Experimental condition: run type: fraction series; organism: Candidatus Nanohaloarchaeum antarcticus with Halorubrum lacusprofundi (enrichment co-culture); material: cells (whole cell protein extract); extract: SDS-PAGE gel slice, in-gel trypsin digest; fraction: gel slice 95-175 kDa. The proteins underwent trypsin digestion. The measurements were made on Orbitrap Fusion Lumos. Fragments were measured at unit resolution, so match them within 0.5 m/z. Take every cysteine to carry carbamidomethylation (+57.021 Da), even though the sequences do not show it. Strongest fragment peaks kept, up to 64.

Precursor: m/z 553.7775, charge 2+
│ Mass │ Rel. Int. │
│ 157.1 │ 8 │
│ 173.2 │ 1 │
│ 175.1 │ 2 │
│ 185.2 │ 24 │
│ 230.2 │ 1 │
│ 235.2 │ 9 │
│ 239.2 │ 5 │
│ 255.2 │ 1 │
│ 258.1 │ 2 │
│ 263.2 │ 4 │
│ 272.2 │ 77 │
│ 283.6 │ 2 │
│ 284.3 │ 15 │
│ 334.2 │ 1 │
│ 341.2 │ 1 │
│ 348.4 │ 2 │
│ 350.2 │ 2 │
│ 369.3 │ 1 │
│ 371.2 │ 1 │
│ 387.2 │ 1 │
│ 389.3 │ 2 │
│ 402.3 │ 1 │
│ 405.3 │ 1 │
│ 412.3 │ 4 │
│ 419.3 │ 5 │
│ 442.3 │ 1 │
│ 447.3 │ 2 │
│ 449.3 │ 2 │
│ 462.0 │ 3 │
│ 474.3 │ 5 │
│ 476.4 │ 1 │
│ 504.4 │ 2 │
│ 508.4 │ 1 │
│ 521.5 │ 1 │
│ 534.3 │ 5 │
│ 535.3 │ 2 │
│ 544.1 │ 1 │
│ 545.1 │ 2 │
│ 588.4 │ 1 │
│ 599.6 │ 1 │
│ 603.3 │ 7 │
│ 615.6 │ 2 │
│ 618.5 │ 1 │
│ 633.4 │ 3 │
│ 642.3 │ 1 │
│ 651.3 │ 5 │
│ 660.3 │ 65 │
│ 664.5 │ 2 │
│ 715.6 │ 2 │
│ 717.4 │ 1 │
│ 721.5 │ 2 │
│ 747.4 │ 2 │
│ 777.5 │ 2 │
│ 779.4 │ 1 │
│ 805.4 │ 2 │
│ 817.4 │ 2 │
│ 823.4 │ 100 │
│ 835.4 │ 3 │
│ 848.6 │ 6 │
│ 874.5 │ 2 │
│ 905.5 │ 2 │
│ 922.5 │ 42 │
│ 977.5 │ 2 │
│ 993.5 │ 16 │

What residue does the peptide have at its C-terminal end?
R (arginine).

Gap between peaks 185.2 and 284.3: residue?
Observed 99.1, residue mass 99.1, matched to valine (V).

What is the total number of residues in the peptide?
Peptide length = 10 residues.

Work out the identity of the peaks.
y2 at 272.2 | y4 at 474.3 | y5 at 603.3 | y6 at 660.3 | y7 at 823.4 | y7^2+ at 412.3 | y8 at 922.5 | y8^2+ at 462.0 | y9 at 993.5 | b2 at 185.2 | b3 at 284.3 | b4 at 447.3 | b6 at 633.4 | b8 at 835.4 | b8-H2O at 817.4 | a4 at 419.3 | y1-H2O or a2 at 157.1 | precursor-H2O^2+ at 545.1

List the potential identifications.
LAVYGESDPR
Assignment confidence: 99%
Alternatives: none

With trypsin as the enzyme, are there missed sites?
None were missed.

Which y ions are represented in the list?
y2, y4, y5, y6, y7, y8 and y9.

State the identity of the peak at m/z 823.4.
m/z 823.4 corresponds to y7, i.e. the last 7 residues (YGESDPR), charge 1+.